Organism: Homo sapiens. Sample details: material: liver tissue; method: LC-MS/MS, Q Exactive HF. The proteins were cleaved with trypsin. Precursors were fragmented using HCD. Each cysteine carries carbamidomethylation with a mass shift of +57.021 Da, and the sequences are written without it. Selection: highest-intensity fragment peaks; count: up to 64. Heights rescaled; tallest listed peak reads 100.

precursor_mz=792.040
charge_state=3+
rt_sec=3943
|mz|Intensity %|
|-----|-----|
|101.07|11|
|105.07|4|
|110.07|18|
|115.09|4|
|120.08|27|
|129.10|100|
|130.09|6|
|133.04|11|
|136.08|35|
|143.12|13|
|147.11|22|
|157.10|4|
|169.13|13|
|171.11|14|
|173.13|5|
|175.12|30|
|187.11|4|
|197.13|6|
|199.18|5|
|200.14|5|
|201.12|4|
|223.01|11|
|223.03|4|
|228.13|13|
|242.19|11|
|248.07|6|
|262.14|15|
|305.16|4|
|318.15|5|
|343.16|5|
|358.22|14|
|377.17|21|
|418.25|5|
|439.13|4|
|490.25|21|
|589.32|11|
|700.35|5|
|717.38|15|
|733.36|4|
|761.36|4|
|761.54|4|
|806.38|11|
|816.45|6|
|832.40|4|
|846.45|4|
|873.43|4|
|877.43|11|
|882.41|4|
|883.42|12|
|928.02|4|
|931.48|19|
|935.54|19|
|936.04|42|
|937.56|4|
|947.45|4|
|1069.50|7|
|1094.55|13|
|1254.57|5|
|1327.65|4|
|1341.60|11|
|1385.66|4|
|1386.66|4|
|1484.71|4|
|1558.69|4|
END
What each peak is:
- 101.07: imm. Q
- 129.10: a1
- 130.09: y1-NH3
- 133.04: imm. C(cam)
- 136.08: imm. Y
- 147.11: y1
- 157.10: b1
- 200.14: int. VQ-CO
- 228.13: int. VQ
- 248.07: int. SC
- 262.14: y2
- 318.15: int. PGY
- 343.16: int. DVQ
- 377.17: y3
- 439.13: int. CYD
- 490.25: y4
- 589.32: y5
- 700.35: y6-NH3
- 717.38: y6
- 733.36: b6
- 816.45: y7
- 873.43: b8-H2O
- 931.48: y8
- 1094.55: y9
- 1254.57: y10
- 1341.60: y11
- 1558.69: b14
Putative peptide: (carb)-IKPGYMGTAASCYDVQVIDDK - 0.99
Formula: C102H160N26O35S2
Calculated mass: 2373.0981 Da
Matched intensity: 52%
Protein: Acyl-coenzyme A synthetase ACSM2B, mitochondrial (ACSM2B, Q68CK6)
Residues: 378-398
Protein's organism: Homo sapiens
Observed mass: 2373.098 Da
Order taken from the database: K2-M6, G7-A10